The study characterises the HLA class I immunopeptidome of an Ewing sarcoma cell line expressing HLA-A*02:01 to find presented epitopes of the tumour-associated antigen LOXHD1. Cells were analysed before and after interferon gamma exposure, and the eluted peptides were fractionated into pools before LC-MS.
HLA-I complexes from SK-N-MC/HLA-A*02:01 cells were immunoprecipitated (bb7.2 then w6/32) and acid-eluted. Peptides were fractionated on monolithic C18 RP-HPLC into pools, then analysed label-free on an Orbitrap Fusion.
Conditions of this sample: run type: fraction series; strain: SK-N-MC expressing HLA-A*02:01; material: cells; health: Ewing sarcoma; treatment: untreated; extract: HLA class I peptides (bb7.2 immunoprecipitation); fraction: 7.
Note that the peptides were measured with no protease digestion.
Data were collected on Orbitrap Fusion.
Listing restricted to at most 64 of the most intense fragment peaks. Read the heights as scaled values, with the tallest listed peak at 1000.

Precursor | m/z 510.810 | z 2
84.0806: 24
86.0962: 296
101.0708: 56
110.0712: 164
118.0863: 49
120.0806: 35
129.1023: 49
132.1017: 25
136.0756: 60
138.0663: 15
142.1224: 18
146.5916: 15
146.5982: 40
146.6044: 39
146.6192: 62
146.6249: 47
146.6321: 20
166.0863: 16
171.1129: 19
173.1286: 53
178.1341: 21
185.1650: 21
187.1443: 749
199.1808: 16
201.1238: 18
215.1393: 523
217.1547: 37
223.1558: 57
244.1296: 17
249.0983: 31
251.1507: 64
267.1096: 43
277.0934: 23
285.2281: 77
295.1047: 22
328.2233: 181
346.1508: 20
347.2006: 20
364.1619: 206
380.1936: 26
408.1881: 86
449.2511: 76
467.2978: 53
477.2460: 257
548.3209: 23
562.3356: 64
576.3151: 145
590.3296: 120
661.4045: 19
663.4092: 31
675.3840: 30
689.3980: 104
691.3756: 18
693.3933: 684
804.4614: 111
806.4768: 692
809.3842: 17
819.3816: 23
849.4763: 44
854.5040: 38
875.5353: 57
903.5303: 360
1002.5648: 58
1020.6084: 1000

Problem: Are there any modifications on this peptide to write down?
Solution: No.

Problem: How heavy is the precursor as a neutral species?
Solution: The calculation (m/z − 1.00728) × 2 returns 1019.605 Da.

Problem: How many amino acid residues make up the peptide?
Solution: 9 residues.

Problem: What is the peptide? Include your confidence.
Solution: TLLPEHIVV (0.99)

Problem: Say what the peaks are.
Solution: 1020.6084 is p; 187.1443 is a2; 806.4768 is y7; 693.3933 is y6; 215.1393 is b2; 903.5303 is b8; 86.0962 is L/I immonium; 477.2460 is int. LPEH; 364.1619 is int. PEH; 328.2233 is b3; 110.0712 is H immonium; 576.3151 is int. PEHIV; 804.4614 is b7; 251.1507 is int. HI; 875.5353 is a8; 223.1558 is int. HI-CO; 467.2978 is y4; 118.0863 is y1; 267.1096 is int. EH; 217.1547 is y2; 249.0983 is int. EH-H2O; 675.3840 is y6-H2O; 380.1936 is int. EHI; 346.1508 is int. PEH-H2O; 347.2006 is y6^2; 691.3756 is b6

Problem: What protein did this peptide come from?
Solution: Gamma-parvin (PARVG, Q9HBI0), residues 57 to 65.

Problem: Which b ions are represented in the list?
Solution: b2, b3, b6, b7 and b8.